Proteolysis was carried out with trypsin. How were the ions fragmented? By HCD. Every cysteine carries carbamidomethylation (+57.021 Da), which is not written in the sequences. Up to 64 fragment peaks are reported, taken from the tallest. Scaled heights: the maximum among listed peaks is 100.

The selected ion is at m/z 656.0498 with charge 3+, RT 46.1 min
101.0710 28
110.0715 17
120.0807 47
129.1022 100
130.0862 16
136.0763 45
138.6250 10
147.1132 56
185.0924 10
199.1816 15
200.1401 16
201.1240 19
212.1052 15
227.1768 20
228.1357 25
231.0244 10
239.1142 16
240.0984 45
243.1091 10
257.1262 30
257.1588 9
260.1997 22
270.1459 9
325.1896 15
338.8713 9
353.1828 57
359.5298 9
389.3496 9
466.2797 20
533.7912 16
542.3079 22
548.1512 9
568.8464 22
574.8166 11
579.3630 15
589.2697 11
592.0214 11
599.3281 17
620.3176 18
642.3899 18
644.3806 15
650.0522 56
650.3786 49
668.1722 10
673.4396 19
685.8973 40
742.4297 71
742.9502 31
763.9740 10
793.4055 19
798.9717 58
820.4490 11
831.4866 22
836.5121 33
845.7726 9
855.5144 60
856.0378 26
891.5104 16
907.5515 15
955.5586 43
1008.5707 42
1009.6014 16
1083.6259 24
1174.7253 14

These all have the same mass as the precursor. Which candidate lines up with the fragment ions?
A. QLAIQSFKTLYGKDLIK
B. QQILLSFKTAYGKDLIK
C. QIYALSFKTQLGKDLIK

Option B. Matched fragment ions of the b and y series: 2 for A, 9 for B and 2 for C.

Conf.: very strong, 99%
Peak labels: y1 at 147.1132, y2 at 260.1997, y9 at 1008.5707, y10^2 at 568.8464, y12^2 at 685.8973, y13^2 at 742.4297, y14^2 at 798.9717, y15^2 at 855.5144, b2 at 257.1262, y1-H2O at 129.1022, y1-NH3 at 130.0862, b2-H2O at 239.1142, b2-NH3 at 240.0984, b3-NH3 at 353.1828, a1 at 101.0710, prec-H2O^3 at 650.0522, prec-NH3^3 at 650.3786, internal IL-CO at 199.1816, internal LS at 201.1240, internal IL at 227.1768, immonium F at 120.0807, immonium Y at 136.0763